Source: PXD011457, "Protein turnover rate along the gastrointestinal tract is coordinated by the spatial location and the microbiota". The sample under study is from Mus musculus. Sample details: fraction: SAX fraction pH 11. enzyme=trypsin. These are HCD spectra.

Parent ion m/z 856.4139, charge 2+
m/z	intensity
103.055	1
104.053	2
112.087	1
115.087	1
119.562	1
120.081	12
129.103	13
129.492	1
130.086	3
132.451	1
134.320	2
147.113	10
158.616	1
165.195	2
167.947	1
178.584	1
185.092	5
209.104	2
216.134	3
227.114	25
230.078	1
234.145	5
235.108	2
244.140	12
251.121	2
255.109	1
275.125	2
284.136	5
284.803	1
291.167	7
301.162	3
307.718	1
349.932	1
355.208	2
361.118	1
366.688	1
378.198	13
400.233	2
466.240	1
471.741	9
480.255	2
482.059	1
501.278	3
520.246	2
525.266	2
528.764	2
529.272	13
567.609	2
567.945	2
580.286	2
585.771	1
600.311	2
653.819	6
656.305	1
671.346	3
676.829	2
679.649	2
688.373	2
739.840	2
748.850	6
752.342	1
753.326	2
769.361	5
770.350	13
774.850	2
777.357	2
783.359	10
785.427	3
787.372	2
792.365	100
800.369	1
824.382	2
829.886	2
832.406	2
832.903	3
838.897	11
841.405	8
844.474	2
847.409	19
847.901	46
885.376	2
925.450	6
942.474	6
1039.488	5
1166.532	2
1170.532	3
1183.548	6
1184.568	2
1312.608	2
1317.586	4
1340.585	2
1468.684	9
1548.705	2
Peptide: SRGVEAARDNMFSGSK
Probability: 99%
Not ruled out: none
Elemental formula: C69H114N24O25S | Share of listed intensity explained: 58% | Neutral mass: 1710.813 Da
Identified fragments: 147.113 y(1) +K; 234.145 y(2) +S; 291.167 y(3) +G; 378.198 y(4) +S; 525.266 y(5) +F; 656.305 y(6) +M; 770.350 y(7) +N; 885.376 y(8) +D; 1183.548 y(11) +AAR; 1468.684 y(14) +GVE; 244.140 b(2) +SR; 301.162 b(3) +G; 400.233 b(4) +V; 529.272 b(5) +E; 600.311 b(6) +A; 671.346 b(7) +A; 942.474 b(9) +RD; 471.741 b(9)²⁺; 528.764 b(10)²⁺ +N; 739.840 b(14)²⁺; 783.359 b(15)²⁺ +S; 129.103 y(1)-H2O; 130.086 y(1)-NH3; 216.134 y(2)-H2O; 752.342 y(7)-H2O; 753.326 y(7)-NH3; 1166.532 y(11)-NH3; 227.114 b(2)-NH3; 284.136 b(3)-NH3; 925.450 b(9)-NH3; 1039.488 b(10)-NH3; 520.246 b(10)-NH3²⁺; 1170.532 b(11)-NH3; 585.771 b(11)-NH3²⁺; 774.850 b(15)-NH3²⁺; 501.278 a(5); 847.409 precursor-H2O²⁺; 847.901 precursor-NH3²⁺; 230.078 int DN; 235.108 int FS; 361.118 int DNM; 104.053 immonium M; 112.087 immonium R-NH3; 120.081 immonium F